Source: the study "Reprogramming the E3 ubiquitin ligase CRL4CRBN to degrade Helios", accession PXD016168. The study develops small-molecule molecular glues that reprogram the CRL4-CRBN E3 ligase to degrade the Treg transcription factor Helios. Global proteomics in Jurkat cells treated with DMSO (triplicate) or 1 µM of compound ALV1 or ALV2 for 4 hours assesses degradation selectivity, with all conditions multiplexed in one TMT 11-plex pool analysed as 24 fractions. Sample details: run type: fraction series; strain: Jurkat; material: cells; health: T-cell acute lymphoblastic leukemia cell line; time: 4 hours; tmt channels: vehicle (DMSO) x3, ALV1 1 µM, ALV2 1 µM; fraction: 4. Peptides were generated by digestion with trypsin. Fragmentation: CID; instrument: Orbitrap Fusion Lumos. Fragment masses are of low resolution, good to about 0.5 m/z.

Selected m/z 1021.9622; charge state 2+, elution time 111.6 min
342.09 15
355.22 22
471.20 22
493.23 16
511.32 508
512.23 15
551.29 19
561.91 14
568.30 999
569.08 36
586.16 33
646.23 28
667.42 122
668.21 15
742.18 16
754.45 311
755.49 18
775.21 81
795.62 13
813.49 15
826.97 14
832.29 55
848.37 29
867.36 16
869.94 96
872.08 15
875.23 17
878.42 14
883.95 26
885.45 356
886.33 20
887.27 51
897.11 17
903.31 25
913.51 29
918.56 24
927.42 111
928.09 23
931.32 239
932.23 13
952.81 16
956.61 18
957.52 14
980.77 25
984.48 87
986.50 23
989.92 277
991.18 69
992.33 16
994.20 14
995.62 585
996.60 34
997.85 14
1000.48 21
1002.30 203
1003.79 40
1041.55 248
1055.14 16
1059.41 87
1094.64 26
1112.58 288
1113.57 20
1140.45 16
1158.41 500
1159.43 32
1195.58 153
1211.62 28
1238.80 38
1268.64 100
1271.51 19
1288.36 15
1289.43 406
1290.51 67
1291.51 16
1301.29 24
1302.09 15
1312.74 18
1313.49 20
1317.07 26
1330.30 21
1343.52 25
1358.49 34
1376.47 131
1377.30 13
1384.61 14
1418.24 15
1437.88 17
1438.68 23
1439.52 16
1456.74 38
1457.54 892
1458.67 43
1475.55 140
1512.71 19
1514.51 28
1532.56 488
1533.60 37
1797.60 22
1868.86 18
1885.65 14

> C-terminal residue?
Arginine, i.e. R.

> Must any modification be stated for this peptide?
Yes, acetylation on the N-terminus and oxidation on M1.

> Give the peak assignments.
  511.32 y_5
  568.30 y_6 +G
  667.42 y_7 +V
  754.45 y_8 +S
  885.45 y_9 +M
  984.48 y_10 +V
  1041.55 y_11 +G
  1112.58 y_12 +A
  1211.62 y_13 +V
  1268.64 y_14 +G
  869.94 y_18 2+
  927.42 y_19 2+ +D
  646.23 b_5
  775.21 b_6 +E
  832.29 b_7 +G
  931.32 b_8 +V
  1002.30 b_9 +A
  1059.41 b_10 +G
  1158.41 b_11 +V
  1289.43 b_12 +M
  1376.47 b_13 +S
  1475.55 b_14 +V
  1532.56 b_15 +G
  1797.60 b_18 +PPA
  1094.64 y_12-H2O
  918.56 y_19-H2O 2+
  1358.49 b_13-H2O
  1457.54 b_14-H2O
  1514.51 b_15-H2O
  903.31 a_8
  512.23 y_5 iso1
  755.49 y_8 iso1
  886.33 y_9 iso1
  932.23 b_8 iso1
  1113.57 y_12 iso1
  1159.43 b_11 iso1
  1290.51 b_12 iso1
  1377.30 b_13 iso1
  1458.67 b_14-H2O iso1
  1533.60 b_15 iso1

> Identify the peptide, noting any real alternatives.
1) [Acetyl]-M[Oxidation]DPEDEGVAGVMSVGPPAAR [0.99]

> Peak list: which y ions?
y5, y6, y7, y8, y9, y10, y11, y12, y13, y14, y18 and y19.

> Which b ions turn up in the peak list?
b5, b6, b7, b8, b9, b10, b11, b12, b13, b14, b15 and b18.

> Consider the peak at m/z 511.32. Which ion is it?
Peak m/z 511.32 -> y_5: the last 5 residues (PPAAR), charge 1+.